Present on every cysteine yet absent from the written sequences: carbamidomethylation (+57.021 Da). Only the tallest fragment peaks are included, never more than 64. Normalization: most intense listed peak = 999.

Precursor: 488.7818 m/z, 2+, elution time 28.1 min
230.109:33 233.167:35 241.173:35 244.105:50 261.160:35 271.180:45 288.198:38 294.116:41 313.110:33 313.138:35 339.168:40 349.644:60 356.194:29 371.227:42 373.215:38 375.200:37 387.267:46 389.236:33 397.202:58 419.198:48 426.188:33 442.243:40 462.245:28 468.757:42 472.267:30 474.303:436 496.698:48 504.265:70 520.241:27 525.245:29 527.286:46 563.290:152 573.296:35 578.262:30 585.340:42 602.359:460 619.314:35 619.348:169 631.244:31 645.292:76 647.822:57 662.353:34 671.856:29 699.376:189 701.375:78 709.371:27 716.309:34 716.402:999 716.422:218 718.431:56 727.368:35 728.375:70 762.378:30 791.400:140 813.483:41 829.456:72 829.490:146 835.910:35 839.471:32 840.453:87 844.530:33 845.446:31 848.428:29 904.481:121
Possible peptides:
#1 FINQSVLR (99%)
PTMs: none; Molecular formula: C44H73N13O12; Intensity explained: 48%; Backbone bonds with an ion: 6 of 7; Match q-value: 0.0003; From protein: Ferritin-like superfamily protein (CCNA_03593, A0A0H3CDI1); Position in protein: 96-103; Residues whose order the peaks leave open: L7-R8
What each peak is: y6 = 716.402, y5 = 602.359, y4 = 474.303, y6-NH3 = 699.376, y7 = 829.490, y3 = 387.267, y2-NH3 = 271.180, y5-NH3 = 585.340, y2 = 288.198, b3 = 375.200, a2 = 233.167, b2 = 261.160, int. INQ = 356.194

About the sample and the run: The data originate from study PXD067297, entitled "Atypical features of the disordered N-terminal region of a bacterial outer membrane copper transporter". The sample was prepared from Caulobacter vibrioides NA1000. Sample details: strain: NA1000; medium: PYE. Peptides were generated by digestion with trypsin. MS instrument: timsTOF Pro.